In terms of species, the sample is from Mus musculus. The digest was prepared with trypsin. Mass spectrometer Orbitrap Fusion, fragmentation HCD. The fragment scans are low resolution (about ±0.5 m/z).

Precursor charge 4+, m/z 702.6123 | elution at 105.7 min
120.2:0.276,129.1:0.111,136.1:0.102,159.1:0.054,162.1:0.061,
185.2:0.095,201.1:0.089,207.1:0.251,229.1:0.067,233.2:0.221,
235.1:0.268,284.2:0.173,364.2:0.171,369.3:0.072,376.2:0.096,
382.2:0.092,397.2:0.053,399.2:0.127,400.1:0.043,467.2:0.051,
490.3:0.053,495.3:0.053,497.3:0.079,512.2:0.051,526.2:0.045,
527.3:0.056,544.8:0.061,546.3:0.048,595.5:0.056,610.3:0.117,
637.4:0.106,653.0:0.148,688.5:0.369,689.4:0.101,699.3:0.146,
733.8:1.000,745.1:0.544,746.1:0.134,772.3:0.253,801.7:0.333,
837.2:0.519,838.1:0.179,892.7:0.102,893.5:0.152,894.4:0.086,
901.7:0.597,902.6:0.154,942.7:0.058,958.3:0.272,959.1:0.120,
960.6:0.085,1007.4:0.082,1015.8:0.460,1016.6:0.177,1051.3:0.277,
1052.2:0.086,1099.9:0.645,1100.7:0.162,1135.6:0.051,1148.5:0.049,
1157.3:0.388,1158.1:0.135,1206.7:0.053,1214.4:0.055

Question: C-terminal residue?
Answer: Lysine, K.

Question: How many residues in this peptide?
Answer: Residues: 24.

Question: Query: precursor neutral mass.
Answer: By the relation M = (m/z − 1.00728) × 4, M is 2806.420 Da.

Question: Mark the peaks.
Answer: y4 546.3; y7 960.6; y8++ 544.8; y10++ 653.0; y11++ 688.5; y12++ 745.1; y13++ 801.7; y14++ 837.2; y15++ 901.7; y16++ 958.3; y17++ 1015.8; y18++ 1051.3; y19++ 1099.9; y19+++ 733.8; y20++ 1157.3; b2 235.1; b3 382.2; b4 495.3; b5 610.3; b8 893.5; b10 1135.6; b11 1206.7; y1-H2O 129.1; b3-H2O 364.2; a2 207.1; a4 467.2; imm. F 120.2; imm. W 159.1; b8 iso1 894.4

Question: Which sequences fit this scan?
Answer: FSFIDPADIEAIIASEKEVWNREK (confidence 99%)